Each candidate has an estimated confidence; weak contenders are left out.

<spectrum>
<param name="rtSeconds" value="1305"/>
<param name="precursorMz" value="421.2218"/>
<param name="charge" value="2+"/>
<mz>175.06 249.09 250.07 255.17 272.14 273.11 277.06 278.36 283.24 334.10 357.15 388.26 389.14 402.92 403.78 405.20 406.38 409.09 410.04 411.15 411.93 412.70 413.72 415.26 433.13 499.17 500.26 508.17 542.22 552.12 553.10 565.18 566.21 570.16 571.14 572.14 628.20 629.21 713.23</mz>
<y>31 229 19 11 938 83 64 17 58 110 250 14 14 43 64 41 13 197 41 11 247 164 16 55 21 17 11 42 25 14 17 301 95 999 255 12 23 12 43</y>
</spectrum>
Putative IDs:
1. M(diox)IGVHPR (confidence 90%)
Molecular formula: C35H60N12O10S; Mass error: +1.7 ppm; Intensity explained: 81%; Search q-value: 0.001; From protein: Phosphoenolpyruvate synthase (ppsA, P23538); Order not fixed by the main ion series: M1-I2
What each peak is:
570.16 → b5
272.14 → y2
565.18 → y5
571.14 → b5 isotope
411.93 → precursor-H2O++
249.09 → a2
409.09 → y3
334.10 → b3
566.21 → y5 isotope
277.06 → b2
283.24 → y5++
415.26 → b4-H2O
508.17 → y4
405.20 → a4
410.04 → y3 isotope
175.06 → y1
542.22 → a5
433.13 → b4

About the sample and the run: The sample analysed here came from Escherichia coli. Recorded for this sample: method: C18 nanoLC, Orbitrap Fusion Lumos, positive mode, DDA CID. Cleaved with trypsin. Fragmentation: CID. Fragment masses are of low resolution, good to about 0.5 m/z.